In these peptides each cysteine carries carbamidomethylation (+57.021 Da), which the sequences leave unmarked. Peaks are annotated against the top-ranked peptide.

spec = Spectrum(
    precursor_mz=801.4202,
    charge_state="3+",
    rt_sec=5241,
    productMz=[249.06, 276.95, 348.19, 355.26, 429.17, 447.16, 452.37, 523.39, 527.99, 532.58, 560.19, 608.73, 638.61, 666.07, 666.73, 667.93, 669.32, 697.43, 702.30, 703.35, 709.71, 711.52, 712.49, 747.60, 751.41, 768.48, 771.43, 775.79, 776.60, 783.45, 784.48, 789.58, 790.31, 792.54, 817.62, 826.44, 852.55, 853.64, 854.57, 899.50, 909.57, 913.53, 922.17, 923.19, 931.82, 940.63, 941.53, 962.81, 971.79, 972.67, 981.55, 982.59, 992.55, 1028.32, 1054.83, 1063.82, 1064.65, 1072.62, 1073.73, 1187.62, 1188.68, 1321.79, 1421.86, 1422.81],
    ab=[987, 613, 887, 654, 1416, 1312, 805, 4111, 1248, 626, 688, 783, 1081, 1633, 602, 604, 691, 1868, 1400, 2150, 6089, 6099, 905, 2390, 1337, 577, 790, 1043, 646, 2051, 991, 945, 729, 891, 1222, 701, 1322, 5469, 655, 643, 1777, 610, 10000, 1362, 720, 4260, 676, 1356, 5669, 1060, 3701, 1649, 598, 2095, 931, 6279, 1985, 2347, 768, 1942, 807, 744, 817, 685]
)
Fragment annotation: y3 +IGR[Label:13C(6)15N(4)] = 355.26, y4 +P = 452.37, y5 +A = 523.39, y7 +ID = 751.41, y8 +T = 852.55, y9 +G = 909.57, y10 +Y = 1072.62, y11 +D = 1187.62, y13 +PH = 1421.86, y13^2+ = 711.52, y16^2+ +GNI = 853.64, y17^2+ +H = 922.17, y18^2+ +V = 971.79, y19^2+ +L = 1028.32, y20^2+ +A = 1063.82, y20^3+ = 709.71, b3 +YIA = 348.19, b6 +LVH = 697.43, b9 +GNI = 981.55, b12^2+ +PHD = 666.07, b13^2+ +Y = 747.60, b14^2+ +G = 775.79, b15^2+ +T = 826.44, b17^2+ +ID = 940.63, b15-H2O^2+ = 817.62, b9 13C = 982.59, y10 13C = 1073.73, y11 13C = 1188.68, y13 13C = 1422.81
Rank 1: YIALVHGNIPHDYGTIDAPIGR[Label:13C(6)15N(4)]
Chance of being right: 99%
Not ruled out: none
Mods: a heavy SILAC label on R22; Formula: C103[13C]6H166N26[15N]4O31; Mass error: -1.3 ppm; Bond coverage: 14 of 21; From protein: Pseudouridine synthase (NWMN_1108, A0A0H3K874); Protein's organism: Staphylococcus aureus; Measured neutral mass: 2401.239 Da; Stretches of unproven order: Y1-I2, G7-I9, P10-H11, I16-D17, I20-R22

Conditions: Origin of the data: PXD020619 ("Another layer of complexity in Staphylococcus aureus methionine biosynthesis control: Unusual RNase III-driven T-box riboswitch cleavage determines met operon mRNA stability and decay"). Source organism: Staphylococcus aureus subsp. aureus str. Newman. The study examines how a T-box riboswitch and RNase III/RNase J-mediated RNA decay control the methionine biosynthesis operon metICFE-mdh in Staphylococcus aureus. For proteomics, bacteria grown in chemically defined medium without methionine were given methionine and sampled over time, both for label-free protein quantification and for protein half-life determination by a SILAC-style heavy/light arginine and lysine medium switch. Digestion of the proteins employed trypsin. Fragmentation technique: CID. Fragment m/z values are accurate only to about 0.5.